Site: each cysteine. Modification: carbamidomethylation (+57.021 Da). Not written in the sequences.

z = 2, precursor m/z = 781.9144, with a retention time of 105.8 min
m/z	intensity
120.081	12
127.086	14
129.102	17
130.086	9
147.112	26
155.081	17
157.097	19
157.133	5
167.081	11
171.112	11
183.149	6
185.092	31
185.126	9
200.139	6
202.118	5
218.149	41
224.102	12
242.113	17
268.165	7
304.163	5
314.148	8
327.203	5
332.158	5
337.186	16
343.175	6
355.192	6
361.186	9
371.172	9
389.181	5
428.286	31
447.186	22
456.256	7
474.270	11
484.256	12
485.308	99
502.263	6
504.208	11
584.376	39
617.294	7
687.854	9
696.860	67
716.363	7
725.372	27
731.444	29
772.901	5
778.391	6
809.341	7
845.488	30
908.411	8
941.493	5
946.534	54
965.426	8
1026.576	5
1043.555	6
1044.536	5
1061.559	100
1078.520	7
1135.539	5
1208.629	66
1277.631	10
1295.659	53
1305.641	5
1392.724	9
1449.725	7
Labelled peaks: 147.11 (y1) | 218.15 (y2) | 428.29 (y4) | 485.31 (y5) | 584.38 (y6) | 731.44 (y7) | 845.49 (y8) | 946.53 (y9) | 1061.56 (y10) | 1208.63 (y11) | 1295.66 (y12) | 1392.72 (y13) | 696.86 (y13^2) | 1449.73 (y14) | 725.37 (y14^2) | 171.11 (b2) | 268.17 (b3) | 502.26 (b5) | 617.29 (b6) | 1078.52 (b10) | 1135.54 (b11) | 129.10 (y1-18) | 130.09 (y1-17) | 200.14 (y2-18) | 1043.56 (y10-18) | 1044.54 (y10-17) | 687.85 (y13-18^2) | 716.36 (y14-18^2) | 337.19 (b4-18) | 484.26 (b5-18) | 474.27 (a5) | 772.90 (precursor-18^2) | 127.09 (internal GP-28) | 155.08 (internal GP) | 157.10 (internal VG) | 167.08 (internal PS-18) | 185.09 (internal PS) | 224.10 (internal GPS-18) | 242.11 (internal GPS) | 304.16 (internal FVG) | 314.15 (internal PSF-18) | 332.16 (internal PSF) | 361.19 (internal NFV) | 389.18 (internal GPSF) | 447.19 (internal PSFD) | 120.08 (imm F)
Match: LGPSFDTNFVGPIAK
Certainty: secure
Formula: C73H111N17O21
Intensity explained: 89%
Bonds covered: 13 of 14
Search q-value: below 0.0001
Observed mass: 1561.814 Da

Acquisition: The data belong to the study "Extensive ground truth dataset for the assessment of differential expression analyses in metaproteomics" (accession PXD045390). Digestion was done with trypsin. The instrument was Orbitrap Exploris 480, and the fragmentation method was HCD.